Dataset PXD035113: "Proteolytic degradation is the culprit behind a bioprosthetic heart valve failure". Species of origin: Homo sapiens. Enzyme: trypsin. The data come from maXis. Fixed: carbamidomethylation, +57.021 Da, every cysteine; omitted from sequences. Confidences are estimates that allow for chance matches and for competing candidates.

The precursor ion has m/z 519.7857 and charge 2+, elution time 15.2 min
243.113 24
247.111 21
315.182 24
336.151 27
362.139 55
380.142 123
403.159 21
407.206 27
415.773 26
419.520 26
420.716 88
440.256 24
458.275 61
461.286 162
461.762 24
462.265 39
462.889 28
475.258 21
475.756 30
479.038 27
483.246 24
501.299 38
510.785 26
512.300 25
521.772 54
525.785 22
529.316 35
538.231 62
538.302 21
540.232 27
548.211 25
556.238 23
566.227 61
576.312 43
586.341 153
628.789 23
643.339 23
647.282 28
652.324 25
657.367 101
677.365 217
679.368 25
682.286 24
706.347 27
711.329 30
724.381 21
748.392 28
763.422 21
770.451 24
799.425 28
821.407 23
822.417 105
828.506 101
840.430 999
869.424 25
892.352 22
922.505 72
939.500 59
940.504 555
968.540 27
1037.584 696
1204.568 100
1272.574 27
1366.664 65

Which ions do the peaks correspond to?
- y3, 461.29
- y4, 576.31
- y5, 677.37
- y6, 840.43
- y6^2, 420.72
- y7, 939.50
- y6-18, 822.42
- parent-18^2, 510.79
- internal TDW, 403.16
- internal YTDW, 566.23

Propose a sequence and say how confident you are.
1) VVYTDWKK (prob. 99%)

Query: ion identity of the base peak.
Peak m/z 840.430 -> y6: the last 6 residues (YTDWKK), charge 1+.

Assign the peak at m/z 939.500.
m/z 939.500 is identified as y7, representing the last 7 residues (VYTDWKK), charge 1+.

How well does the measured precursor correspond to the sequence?
The mass error is +2.2 ppm, as the calculated m/z is 519.7846.